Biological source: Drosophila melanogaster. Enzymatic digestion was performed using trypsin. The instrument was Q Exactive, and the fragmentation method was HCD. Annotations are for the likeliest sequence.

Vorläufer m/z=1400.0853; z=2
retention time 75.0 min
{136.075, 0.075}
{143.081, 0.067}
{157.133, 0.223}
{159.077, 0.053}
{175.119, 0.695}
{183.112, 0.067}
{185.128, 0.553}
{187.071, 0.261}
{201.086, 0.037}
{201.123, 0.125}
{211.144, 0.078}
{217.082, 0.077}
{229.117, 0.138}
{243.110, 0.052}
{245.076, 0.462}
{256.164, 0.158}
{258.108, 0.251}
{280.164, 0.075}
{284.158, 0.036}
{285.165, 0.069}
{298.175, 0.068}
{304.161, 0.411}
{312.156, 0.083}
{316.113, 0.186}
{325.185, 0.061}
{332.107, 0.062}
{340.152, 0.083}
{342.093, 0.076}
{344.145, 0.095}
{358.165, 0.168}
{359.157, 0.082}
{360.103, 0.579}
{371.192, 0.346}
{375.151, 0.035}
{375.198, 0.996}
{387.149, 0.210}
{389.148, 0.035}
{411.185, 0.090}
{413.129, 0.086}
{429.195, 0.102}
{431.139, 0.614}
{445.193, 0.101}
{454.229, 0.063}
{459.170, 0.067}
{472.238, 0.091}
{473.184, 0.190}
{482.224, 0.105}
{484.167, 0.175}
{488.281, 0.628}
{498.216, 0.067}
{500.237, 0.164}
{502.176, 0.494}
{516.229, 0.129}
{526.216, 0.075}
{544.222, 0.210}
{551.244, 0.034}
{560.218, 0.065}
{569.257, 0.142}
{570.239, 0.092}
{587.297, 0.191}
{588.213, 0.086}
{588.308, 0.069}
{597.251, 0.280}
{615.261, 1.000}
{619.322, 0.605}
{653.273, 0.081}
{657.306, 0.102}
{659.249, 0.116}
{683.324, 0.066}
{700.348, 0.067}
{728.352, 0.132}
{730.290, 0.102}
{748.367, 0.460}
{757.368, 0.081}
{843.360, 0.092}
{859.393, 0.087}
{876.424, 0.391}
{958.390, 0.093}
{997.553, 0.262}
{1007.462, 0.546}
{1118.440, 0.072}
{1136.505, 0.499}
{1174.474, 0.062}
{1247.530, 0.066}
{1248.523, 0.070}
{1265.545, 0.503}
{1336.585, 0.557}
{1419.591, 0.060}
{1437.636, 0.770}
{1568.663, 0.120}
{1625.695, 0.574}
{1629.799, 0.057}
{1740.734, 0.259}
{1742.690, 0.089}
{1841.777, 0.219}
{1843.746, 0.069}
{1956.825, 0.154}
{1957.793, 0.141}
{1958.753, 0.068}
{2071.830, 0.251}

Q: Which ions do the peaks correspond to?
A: [(175.119, "y1"), (304.161, "y2"), (375.198, "y3"), (488.281, "y4"), (619.322, "y5"), (748.367, "y6"), (876.424, "y7"), (1007.462, "y8"), (1136.505, "y9"), (1265.545, "y10"), (1336.585, "y11"), (1437.636, "y12"), (1568.663, "y13"), (1625.695, "y14"), (1740.734, "y15"), (1841.777, "y16"), (2071.830, "y18"), (185.128, "b2"), (256.164, "b3"), (371.192, "b4"), (500.237, "b5"), (615.261, "b6"), (728.352, "b7"), (958.390, "b9"), (1174.474, "b11"), (859.393, "y7-17"), (1247.530, "y10-18"), (1248.523, "y10-17"), (482.224, "b5-18"), (597.251, "b6-18"), (157.133, "a2"), (472.238, "a5"), (700.348, "a7"), (143.081, "internal-AA"), (159.077, "internal-AD-28"), (187.071, "internal-AD"), (201.086, "internal-AE"), (201.123, "internal-DI-28"), (217.082, "internal-DT"), (229.117, "internal-DI"), (245.076, "internal-DE"), (258.108, "internal-QE"), (316.113, "internal-ADE"), (332.107, "internal-DDT"), (342.093, "internal-DED-18"), (344.145, "internal-DID"), (360.103, "internal-DED"), (387.149, "internal-AADE"), (389.148, "internal-EMQ"), (431.139, "internal-ADED"), (445.193, "internal-IDDT"), (459.170, "internal-DIDD"), (473.184, "internal-DEDI")]

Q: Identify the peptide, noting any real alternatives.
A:
  IAADEDIDDTDGMTAEEMQEMLAER - 0.99

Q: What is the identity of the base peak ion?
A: The peak at m/z 615.261 is assigned to b6, which represents the first 6 residues (IAADED), charge 1+.